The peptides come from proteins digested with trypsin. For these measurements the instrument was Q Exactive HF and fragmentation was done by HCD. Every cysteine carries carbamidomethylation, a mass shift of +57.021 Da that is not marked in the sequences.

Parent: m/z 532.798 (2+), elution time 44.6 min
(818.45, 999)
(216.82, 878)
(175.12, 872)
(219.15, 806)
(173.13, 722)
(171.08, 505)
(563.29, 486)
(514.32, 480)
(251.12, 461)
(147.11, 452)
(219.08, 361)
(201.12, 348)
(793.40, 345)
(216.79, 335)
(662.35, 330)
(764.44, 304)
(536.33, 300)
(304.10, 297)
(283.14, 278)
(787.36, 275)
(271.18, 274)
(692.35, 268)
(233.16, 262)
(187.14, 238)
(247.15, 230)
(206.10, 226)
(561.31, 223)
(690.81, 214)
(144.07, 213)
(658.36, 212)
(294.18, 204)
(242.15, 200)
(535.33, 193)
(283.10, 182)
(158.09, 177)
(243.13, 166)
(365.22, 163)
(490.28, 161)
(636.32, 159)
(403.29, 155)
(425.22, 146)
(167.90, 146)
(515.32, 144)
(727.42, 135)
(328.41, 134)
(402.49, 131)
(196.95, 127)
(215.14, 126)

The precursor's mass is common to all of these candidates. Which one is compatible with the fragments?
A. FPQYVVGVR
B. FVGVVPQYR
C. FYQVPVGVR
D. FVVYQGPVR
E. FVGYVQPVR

Select B (FVGVVPQYR).

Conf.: 0.98
Labelled peaks: y1-NH3 (158.09) | y1 (175.12) | a2 (219.15) | b2 (247.15) | y4 (563.29) | y5 (662.35) | b7 (727.42) | y7 (818.45)